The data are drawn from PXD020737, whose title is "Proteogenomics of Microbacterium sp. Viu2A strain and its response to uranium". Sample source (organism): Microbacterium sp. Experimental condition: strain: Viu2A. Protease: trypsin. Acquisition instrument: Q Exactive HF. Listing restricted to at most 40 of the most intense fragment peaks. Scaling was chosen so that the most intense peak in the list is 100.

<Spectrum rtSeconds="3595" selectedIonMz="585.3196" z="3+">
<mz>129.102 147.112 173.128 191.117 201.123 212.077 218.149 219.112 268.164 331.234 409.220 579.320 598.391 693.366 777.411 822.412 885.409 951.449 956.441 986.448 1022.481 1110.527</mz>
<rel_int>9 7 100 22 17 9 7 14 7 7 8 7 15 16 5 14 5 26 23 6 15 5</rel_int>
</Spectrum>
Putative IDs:
1) TVDLDRDNGVAPGIIAK: 90%
Mods: none; Molecular formula: C75H128N22O26; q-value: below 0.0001; Protein: Ribose-phosphate diphosphokinase (NMQ05_06000, A0ACD4B9B2); Protein positions: 7-23; Order taken from the database: T1-V2, D3-G9, V10-A11, P12-I14
Peak assignments: 129.102 y1-H2O+; 147.112 y1+; 173.128 a2+; 201.123 b2+; 218.149 y2+; 268.164 int. VAP; 331.234 y3+; 579.320 parent-H2O+++; 598.391 y6+; 777.411 y15++; 986.448 b9+